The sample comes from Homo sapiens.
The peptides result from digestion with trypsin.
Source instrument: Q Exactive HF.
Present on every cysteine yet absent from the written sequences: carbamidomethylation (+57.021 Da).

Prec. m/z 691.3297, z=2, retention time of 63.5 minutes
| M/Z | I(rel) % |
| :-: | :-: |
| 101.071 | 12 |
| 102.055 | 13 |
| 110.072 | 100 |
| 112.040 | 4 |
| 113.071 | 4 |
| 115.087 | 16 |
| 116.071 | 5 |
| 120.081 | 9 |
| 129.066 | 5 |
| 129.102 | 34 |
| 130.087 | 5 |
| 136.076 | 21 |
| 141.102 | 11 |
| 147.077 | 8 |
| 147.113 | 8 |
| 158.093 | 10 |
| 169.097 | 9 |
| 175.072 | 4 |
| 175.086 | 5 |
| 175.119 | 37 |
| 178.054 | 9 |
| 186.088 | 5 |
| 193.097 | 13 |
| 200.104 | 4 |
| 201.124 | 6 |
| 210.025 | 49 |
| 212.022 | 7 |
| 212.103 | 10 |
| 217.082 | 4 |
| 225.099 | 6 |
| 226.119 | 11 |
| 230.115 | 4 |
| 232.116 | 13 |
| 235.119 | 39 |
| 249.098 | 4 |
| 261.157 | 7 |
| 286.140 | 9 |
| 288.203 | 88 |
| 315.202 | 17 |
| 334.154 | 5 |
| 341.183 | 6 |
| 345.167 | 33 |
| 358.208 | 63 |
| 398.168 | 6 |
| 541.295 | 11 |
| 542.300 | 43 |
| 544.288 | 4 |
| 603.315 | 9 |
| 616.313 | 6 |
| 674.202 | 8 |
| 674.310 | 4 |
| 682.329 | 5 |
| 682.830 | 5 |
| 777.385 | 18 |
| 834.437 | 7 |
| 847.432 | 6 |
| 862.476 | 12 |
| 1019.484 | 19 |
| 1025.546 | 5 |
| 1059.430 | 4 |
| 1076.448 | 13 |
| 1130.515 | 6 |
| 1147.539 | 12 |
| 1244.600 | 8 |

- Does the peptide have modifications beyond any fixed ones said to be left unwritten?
  No reportable modification.

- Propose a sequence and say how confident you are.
  HPQGDMIAEDIR
Conf.: 99%
Not ruled out: nothing close

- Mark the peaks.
  175.119 y1; 288.203 y2; 603.315 y5; 847.432 y7; 1019.484 y9; 1147.539 y10; 1244.600 y11; 235.119 b2; 158.093 y1-NH3; 1130.515 y10-NH3; 345.167 b3-H2O; 1076.448 b10-H2O; 682.329 precursor-H2O 2+; 186.088 internal QG; 226.119 internal PQ; 398.168 internal PQGD; 101.071 immonium Q; 102.055 immonium E; 110.072 immonium H; 682.830 precursor-H2O 2+ M+1

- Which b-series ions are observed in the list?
  b2.

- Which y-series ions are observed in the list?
  y1, y2, y5, y7, y9, y10 and y11.

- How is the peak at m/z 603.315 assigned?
  m/z 603.315 corresponds to y5, i.e. the last 5 residues (AEDIR), charge 1+.